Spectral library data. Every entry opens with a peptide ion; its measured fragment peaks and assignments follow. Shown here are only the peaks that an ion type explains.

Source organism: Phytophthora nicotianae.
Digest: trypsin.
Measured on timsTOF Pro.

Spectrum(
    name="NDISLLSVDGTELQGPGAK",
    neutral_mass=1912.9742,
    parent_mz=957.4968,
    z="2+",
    mz_array=np.array([343.163, 412.183, 429.249, 515.284, 525.269, 543.284, 557.306, 628.365, 638.344, 639.340, 656.364, 670.389, 715.398, 725.386, 726.370, 743.395, 799.433, 824.452, 842.460, 900.485, 948.483, 1014.513, 1072.526, 1097.555, 1171.595, 1258.628, 1371.714, 1485.753, 1684.909, 1913.981]),
    intensity_array=np.array([7, 10, 6, 2, 18, 10, 5, 3, 2, 7, 21, 6, 2, 7, 2, 10, 7, 23, 2, 2, 1, 6, 33, 3, 8, 30, 13, 6, 5, 100]),
    label=["b3", "b4-H2O", "y5", "a5", "b5-H2O", "b5", "y6", "a6", "b6-H2O", "b6-NH3", "b6", "y7", "a7", "b7-H2O", "b7-NH3", "b7", "y8", "b8-H2O", "b8", "y9", "parent-H2O++", "b10", "y11", "b11-H2O", "y12", "y13", "y14", "b14", "y17", "parent"]
)
Confidence in the match: 99%